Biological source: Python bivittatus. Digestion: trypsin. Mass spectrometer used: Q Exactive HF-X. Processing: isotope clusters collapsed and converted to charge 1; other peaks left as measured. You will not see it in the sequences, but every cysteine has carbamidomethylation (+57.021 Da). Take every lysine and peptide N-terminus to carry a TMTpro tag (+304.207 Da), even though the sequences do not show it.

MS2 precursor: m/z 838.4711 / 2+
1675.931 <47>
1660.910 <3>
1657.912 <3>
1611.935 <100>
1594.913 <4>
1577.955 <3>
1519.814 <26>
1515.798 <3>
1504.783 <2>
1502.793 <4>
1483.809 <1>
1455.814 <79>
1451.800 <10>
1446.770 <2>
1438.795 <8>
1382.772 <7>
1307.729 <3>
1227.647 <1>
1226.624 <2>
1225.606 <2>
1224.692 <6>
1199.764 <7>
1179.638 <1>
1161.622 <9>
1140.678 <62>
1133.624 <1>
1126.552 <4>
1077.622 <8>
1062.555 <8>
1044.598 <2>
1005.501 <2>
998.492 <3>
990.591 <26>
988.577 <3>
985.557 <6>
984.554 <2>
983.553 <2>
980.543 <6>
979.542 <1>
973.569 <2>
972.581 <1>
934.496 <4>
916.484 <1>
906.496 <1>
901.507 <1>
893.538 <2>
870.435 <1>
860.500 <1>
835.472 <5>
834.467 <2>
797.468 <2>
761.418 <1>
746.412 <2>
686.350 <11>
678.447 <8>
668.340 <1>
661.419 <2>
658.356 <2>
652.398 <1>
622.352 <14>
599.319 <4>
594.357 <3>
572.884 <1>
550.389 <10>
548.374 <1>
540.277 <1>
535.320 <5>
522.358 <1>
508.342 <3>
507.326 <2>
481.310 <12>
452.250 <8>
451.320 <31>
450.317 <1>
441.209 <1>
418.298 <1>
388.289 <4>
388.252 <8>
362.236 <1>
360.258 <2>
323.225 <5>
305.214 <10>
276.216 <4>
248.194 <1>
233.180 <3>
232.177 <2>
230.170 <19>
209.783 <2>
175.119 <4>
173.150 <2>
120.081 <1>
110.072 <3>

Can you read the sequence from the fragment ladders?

Converting the precursor at m/z 838.4711 (2+) to neutral mass gives 1674.928 Da.

y series (read from the C-terminus; start 19.018, water plus a proton):
y1 451.320: +432.302 = K(+304.21)
y2 550.389: +99.069 = V
y3 678.447: +128.058 = Q
y5 893.538: +215.091 = a gap that fits N + T, or Q + S (order open)
y6 990.591: +97.053 = P
y7 1077.622: +87.031 = S
y8 1224.692: +147.070 = F
From the last y ion up to MH+: 451.24 = M(+15.99) with the terminal +304.21

Start at 1.007 (a proton) and follow the b series from the N-terminus:
b1 452.250: +451.243 = M(+15.99) with the terminal +304.21
b2 599.319: +147.069 = F
b3 686.350: +87.031 = S
b5 870.435: +184.085 = a gap that fits P + S (order open)
b6 998.492: +128.057 = Q
b7 1126.552: +128.060 = Q
How far from the last b ion to MH+ minus water? 531.37 = a gap that fits K(+304.21) + V (order open)

The complement of y 893.538 lies 87.03 from b 870.435: S

The matched peptide is M[Oxidation]FSPSQQVK, calculated mass 1674.926 Da.

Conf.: 0.99
Labelled peaks:
1675.931	precursor
451.320	y1
990.591	y6
622.352	b3-CH4SO
686.350	b3
550.389	y2
305.214	whole tag
1161.622	b8-CH4SO
1062.555	b7-CH4SO
1077.622	y7
678.447	y3
452.250	b1
1224.692	y8
535.320	b2-CH4SO
599.319	b2
934.496	b6-CH4SO
1126.552	b7
998.492	b6
893.538	y5
661.419	y3-NH3
658.356	a3
973.569	y6-NH3
120.081	F immonium
972.581	y6-H2O
668.340	b3-H2O
870.435	b5